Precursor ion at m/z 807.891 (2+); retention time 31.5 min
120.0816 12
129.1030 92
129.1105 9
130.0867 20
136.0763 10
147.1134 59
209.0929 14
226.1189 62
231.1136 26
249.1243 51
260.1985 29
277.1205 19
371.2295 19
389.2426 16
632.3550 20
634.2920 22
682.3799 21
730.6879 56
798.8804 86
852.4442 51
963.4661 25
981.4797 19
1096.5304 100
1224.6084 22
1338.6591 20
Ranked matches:
  EFNKDEGYSGVELK (0.99)
Backbone bonds with an ion: 9 of 13 | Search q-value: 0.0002 | Protein match: Small ribosomal subunit protein uS3 (rps3, P90526) | Protein's organism: Dictyostelium discoideum | Neutral mass: 1613.767 Da | Stretches of unproven order: E1-F2, G7-Y8, S9-V11
Interpreted peaks: 147.1134 y1 | 260.1985 y2 | 389.2426 y3 | 632.3550 y6 | 852.4442 y8 | 981.4797 y9 | 1096.5304 y10 | 1224.6084 y11 | 1338.6591 y12 | 277.1205 b2 | 634.2920 b5 | 129.1030 y1-H2O | 130.0867 y1-NH3 | 371.2295 y3-H2O | 963.4661 y9-H2O | 249.1243 a2 | 798.8804 parent-H2O(2+) | 120.0816 imm F | 136.0763 imm Y

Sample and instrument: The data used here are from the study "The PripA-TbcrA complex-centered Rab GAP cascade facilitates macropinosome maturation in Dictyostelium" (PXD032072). The sample was taken from Dictyostelium discoideum. The digesting enzyme was trypsin. The measurements used Q Exactive as the mass spectrometer and HCD for fragmentation.